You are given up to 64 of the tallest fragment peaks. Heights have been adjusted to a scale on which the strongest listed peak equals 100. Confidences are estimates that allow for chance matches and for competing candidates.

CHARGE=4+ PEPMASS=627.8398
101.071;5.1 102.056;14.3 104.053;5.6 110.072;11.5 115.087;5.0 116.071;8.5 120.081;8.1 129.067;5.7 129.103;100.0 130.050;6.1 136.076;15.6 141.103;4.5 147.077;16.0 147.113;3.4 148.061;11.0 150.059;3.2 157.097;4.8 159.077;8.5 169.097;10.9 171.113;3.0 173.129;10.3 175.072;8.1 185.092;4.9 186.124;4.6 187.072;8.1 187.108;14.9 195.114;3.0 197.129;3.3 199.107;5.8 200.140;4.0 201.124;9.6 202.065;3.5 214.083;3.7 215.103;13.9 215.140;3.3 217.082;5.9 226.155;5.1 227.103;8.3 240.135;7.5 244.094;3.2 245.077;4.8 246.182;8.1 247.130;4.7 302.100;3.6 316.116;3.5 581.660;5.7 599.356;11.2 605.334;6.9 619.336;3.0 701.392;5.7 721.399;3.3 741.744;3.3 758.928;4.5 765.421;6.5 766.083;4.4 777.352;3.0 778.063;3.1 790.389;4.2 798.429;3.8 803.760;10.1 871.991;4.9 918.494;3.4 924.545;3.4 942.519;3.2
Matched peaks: {"y1+": 148.061, "y2+": 247.130, "y8+": 790.389, "y9+": 918.494, "y17++": 924.545, "y20+++": 741.744, "y21+++": 765.421, "y22+++": 803.760, "b2+": 215.103, "y1-H2O+": 130.050, "a2+": 187.108, "internal EGG": 244.094, "internal DAD": 302.100, "internal ADE": 316.116, "imm E": 102.056, "imm M": 104.053, "imm Y": 136.076}
Possible peptides:
- VDADEMYLKGKLVKKEGGKATVE | probable
Calculated mass: 2507.3305 Da | Error: -0.2 ppm | Explained intensity: 25% | Bond coverage: 8 of 22 | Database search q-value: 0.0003 | Observed mass: 2507.330 Da | Stretches of unproven order: D4-M6, Y7-K14, E16-T21

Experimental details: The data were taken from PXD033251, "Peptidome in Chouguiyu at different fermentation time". The sample derives from Siniperca chuatsi. The peptides were measured without protease digestion. Measured on Q Exactive HF (HCD).